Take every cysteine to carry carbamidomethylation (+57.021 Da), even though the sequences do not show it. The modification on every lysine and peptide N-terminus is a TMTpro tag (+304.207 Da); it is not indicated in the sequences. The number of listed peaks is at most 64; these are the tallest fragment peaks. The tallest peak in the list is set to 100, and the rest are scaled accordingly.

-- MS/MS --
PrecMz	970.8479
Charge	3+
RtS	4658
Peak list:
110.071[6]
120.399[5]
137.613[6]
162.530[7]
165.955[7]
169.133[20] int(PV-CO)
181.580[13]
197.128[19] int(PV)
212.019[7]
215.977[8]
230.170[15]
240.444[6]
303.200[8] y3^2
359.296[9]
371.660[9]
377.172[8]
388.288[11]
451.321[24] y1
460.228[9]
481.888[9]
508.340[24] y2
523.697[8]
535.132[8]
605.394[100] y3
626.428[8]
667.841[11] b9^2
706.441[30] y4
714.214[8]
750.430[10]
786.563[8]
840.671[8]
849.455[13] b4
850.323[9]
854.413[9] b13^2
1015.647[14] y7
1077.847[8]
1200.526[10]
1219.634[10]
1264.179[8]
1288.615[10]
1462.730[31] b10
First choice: SRWDETPASQMGGSTPVLTPGK
Estimated confidence: 0.90
Modified residues: only the fixed ones
Chemical formula: C114[13C]14H206N30[15N]4O40S
Monoisotopic mass: 2909.5202 Da
Explained intensity: 55%
Taxon: Mus musculus
Measured neutral mass: 2909.522 Da
Order taken from the database: S1-D4, E5-S9, M11-G13, S14-T15, P16-L18

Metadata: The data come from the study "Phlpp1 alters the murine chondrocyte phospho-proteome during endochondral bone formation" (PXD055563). The biological source of the sample is Mus musculus. Sample conditions: material: chondrocytes; extract: total protein (unenriched); fraction: 07. Proteins were proteolysed with trypsin. Instrument: Orbitrap Fusion Lumos.